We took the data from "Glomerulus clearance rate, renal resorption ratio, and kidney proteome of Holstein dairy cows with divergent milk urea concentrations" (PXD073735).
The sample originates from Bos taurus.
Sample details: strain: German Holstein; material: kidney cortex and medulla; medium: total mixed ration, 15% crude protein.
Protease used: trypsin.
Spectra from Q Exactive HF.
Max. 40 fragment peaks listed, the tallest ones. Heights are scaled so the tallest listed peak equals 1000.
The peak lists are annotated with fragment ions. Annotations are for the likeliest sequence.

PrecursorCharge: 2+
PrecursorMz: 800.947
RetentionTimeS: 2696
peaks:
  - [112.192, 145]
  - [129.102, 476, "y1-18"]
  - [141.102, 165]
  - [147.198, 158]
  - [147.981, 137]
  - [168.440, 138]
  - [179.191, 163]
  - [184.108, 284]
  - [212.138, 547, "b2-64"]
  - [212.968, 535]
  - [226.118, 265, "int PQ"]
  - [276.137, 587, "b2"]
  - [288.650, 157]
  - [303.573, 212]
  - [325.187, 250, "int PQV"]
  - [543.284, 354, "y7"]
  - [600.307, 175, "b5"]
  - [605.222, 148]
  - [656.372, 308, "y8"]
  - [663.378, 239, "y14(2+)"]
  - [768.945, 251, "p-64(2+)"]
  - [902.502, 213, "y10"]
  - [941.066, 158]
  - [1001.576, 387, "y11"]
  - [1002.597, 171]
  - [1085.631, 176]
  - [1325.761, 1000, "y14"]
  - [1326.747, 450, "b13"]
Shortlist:
- M[Oxidation]KPQVVFVLGGPGAGK - good, 90%
Formula: C73H121N19O19S | Intensity explained: 67% | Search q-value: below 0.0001 | Source protein: UMP-CMP kinase (CMPK1, Q2KIW9) | Protein positions: 1-16 | Species: Bos taurus | Order not shown by the fragments: M1-K2, P3-V5, F7-V8, G10-G13, A14-K16